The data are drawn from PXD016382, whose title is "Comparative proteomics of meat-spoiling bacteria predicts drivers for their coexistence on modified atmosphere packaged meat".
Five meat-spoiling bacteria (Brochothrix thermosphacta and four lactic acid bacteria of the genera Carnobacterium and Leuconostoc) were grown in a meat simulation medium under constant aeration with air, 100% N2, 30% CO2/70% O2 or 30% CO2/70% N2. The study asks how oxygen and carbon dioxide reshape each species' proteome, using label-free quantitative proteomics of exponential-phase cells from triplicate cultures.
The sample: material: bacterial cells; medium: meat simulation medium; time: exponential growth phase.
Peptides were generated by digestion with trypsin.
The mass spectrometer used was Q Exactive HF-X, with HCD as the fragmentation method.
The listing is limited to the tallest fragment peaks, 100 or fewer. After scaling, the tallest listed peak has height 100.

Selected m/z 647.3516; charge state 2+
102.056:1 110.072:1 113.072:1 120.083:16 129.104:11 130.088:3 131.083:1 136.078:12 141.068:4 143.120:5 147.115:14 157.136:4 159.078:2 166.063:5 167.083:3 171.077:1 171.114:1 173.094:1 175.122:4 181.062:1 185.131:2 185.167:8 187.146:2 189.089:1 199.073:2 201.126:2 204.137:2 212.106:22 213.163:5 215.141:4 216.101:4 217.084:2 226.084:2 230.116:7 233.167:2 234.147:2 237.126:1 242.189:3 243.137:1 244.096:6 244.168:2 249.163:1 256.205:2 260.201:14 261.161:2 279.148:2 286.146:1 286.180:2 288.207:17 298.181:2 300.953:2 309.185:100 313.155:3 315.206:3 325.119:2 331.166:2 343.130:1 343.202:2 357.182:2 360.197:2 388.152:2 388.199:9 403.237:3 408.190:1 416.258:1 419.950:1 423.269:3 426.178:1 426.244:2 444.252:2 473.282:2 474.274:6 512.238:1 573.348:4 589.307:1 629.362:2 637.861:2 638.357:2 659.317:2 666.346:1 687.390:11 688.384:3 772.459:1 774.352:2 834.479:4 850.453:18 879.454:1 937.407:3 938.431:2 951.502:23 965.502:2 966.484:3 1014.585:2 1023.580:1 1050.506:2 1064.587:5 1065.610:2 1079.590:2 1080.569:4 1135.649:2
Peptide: GTALTYNVADLR, probability 99%
Mods: none
Elemental formula: C56H92N16O19
Calculated mass: 1292.6725 Da
Precursor error: +12.5 ppm
Share of listed intensity explained: 32%
From protein: ATP-dependent DNA helicase RecG (CKN69_10800, A0A7Z8CXD9)
Location: 237-248
Measured neutral mass: 1292.689 Da
Residues the ladder does not order: G1-T2
Ion assignments: a2 = 131.083, Imm-Y = 136.078, b2-H2O = 141.068, b2 = 159.078, y1 = 175.122, b3-H2O = 212.106, b3 = 230.116, internal-VAD = 286.146, internal-TAL = 286.180, y2 = 288.207, a4 = 315.206, b4 = 343.202, y3 = 403.237, a5 = 416.258, b5-H2O = 426.244, b5 = 444.252, y4 = 474.274, y5 = 573.348, b6-H2O = 589.307, y6 = 687.390, y7 = 850.453, y8 = 951.502, y9 = 1064.587